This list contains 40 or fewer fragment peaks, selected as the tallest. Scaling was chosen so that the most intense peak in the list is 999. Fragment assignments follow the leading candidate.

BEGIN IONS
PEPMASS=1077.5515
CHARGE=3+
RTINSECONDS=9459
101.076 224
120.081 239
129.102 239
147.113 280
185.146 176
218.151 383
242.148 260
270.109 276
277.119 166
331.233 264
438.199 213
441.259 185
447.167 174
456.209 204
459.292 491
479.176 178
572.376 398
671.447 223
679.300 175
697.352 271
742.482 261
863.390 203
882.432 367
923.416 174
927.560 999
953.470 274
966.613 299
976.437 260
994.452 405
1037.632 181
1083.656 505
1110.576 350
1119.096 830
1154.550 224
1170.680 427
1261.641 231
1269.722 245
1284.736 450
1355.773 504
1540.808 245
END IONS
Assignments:
| m/z | ion |
|---|---|
| 147.113 | y1 |
| 218.151 | y2 |
| 331.233 | y3 |
| 459.292 | y4 |
| 572.376 | y5 |
| 671.447 | y6 |
| 742.482 | y7 |
| 927.560 | y9 |
| 1083.656 | y11 |
| 1170.680 | y12 |
| 1284.736 | y13 |
| 1355.773 | y14 |
| 1119.096 | y23^2 |
| 923.416 | b8 |
| 994.452 | b9 |
| 129.102 | y1-18 |
| 1110.576 | y23-17^2 |
| 976.437 | b9-18 |
| 242.148 | internal IQ |
| 270.109 | internal PGD |
| 277.119 | internal FE |
| 456.209 | internal PGDSV |
| 479.176 | internal SDFE |
| 120.081 | immonium F |
Peptide candidates:
- MLSDFESLAPGDSVIQNAANSGVGQAVIQIAK (confidence 90%)
Theoretical neutral mass: 3229.6289 Da; Backbone bonds with an ion: 14 of 31; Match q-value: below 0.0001; Organism: Gallus gallus; Neutral mass: 3229.633 Da; Stretches of unproven order: M1-L8, P10-A18, G22-V23, G24-Q25

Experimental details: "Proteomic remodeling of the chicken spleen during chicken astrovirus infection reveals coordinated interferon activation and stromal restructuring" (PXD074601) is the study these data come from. The sample was prepared from Gallus gallus. Sample conditions: strain: specific-pathogen-free White Leghorn; material: spleen; time: 4 days post-infection. Proteolysis was carried out with trypsin. Recorded on Q Exactive.